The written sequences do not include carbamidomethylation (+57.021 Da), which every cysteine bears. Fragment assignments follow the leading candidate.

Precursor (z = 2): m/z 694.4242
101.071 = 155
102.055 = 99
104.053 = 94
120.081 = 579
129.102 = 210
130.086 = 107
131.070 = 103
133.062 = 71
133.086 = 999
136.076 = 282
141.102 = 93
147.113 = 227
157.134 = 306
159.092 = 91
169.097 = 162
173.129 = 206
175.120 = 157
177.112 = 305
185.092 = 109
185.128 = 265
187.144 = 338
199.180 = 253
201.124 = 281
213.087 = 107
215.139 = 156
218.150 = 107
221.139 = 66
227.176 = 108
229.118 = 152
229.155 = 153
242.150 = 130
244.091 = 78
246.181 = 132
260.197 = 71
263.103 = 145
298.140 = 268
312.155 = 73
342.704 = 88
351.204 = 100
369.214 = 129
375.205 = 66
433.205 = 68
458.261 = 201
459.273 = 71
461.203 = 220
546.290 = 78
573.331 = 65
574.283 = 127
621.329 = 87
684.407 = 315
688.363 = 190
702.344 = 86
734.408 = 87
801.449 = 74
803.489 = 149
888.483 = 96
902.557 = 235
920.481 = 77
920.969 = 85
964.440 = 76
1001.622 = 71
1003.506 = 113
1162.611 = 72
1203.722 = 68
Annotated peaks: 147.113 y1 +K, 260.197 y2 +L, 803.489 y7, 902.557 y8 +V, 1001.622 y9 +V, 1203.722 y11 +TT, 185.128 b2 +AI, 129.102 y1-H2O, 130.086 y1-NH3, 369.214 b4-H2O, 157.134 a2, 102.055 imm. E
Candidate: AITTVVTISEILK - 99%
Mass error: +0.3 ppm
Intensity explained: 19%
Backbone bonds with an ion: 6 of 12
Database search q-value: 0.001
From protein: Alba DNA/RNA-binding protein (DAN1, Q9SR12)
Location: 74-86
Species: Arabidopsis thaliana
Observed mass: 1386.834 Da

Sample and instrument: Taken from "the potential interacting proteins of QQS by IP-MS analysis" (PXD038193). The sample derives from Arabidopsis thaliana. Sample conditions: material: anthers; time: flower stage 12-15; genotype: QQS overexpression (35S:QQS-Flag); extract: anti-FLAG immunoprecipitation. Digestion was done with trypsin. Setup: LTQ, HCD.